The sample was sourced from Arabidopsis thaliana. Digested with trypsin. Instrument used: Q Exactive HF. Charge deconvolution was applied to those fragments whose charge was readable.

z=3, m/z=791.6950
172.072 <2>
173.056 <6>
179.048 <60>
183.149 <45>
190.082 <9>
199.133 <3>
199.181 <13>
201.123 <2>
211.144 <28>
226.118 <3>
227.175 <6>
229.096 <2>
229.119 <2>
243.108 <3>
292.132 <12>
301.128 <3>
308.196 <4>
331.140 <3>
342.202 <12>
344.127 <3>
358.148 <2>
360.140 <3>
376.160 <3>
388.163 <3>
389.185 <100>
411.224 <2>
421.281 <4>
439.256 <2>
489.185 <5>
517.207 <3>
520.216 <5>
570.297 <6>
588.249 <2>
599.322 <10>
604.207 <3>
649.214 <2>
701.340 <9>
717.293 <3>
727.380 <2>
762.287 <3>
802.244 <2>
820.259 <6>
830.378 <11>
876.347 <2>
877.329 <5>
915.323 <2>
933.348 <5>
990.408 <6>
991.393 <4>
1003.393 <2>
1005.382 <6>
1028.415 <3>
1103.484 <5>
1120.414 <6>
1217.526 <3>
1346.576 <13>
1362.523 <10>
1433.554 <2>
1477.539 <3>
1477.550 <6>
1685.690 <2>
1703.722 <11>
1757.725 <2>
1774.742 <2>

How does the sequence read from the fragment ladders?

Precursor at m/z 791.6950 and 3+, hence neutral mass 2372.063 Da.

y ions, from the C-terminus, starting at water plus a proton (19.018):
y1 179.048: +160.030 = C(+57.02)
y2 292.132: +113.084 = L/I
y3 389.185: +97.053 = P
y5 599.322: +210.137 = a gap, perhaps L/I + P
y ion 727.380: +128.058 = a gap, perhaps Q, or A + G
End of the y ladder to MH+: 1645.69 = unidentified residues

For the b series, read from the N-terminus and start from a proton (1.007):
b2 227.175: +226.168 = maybe L/I + L/I
b3 342.202: +115.027 = D
b4 439.256: +97.054 = P
b5 570.297: +131.041 = M
b6 701.340: +131.043 = M
b7 830.378: +129.038 = E
b8 990.408: +160.030 = C(+57.02)
b9 1103.484: +113.076 = L/I
b10 1217.526: +114.042 = N
b11 1346.576: +129.050 = E
b ion 1703.722: +357.146 = unidentified residues

Across the two ladders, b 1346.576 to the complement of y 727.380: 300.12 = a gap, perhaps H + Y, or N + W
Across the two ladders, b 1703.722 to the complement of y 727.380: 57.02 = G
Across the two ladders, b 1703.722 to the complement of y 599.322: 71.03 = A

These singly charged ions give only part of the sequence: [226.168]DPMMEC(cam)LNE[300.12]GA[210.137]PLC(cam). Leu and Ile weigh the same, so both are written L.

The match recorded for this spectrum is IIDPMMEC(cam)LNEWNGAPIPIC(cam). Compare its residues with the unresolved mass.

226.168: II, 226.168 by calculation
300.12: WN, 300.122 by calculation
210.137: PI, 210.137 by calculation
The peptide's calculated mass is 2372.067 Da.

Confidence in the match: almost certain
Peak annotations: 389.185 is y3 | 179.048 is y1 | 183.149 is int. PI-CO | 211.144 is int. PI | 199.181 is a2 | 1346.576 is b11 | 342.202 is b3 | 292.132 is y2 | 1703.722 is b14 | 830.378 is b7 | 599.322 is y5 | 701.340 is b6 | 227.175 is b2 | 990.408 is b8 | 570.297 is b5 | 1103.484 is b9 | 489.185 is int. PMME | 421.281 is int. PIPI | 308.196 is int. PIP | 1217.526 is b10 | 388.163 is int. C(cam)LN | 344.127 is int. DPM | 517.207 is int. EC(cam)LN | 243.108 is int. NGA | 301.128 is int. WN | 226.118 is int. GAP | 360.140 is int. PMM | 358.148 is int. WNG | 172.072 is int. NG | 1757.725 is b15-NH3 | 201.123 is int. ID-CO | 649.214 is int. PMMEC(cam) | 439.256 is b4 | 727.380 is y7 | 229.119 is int. ID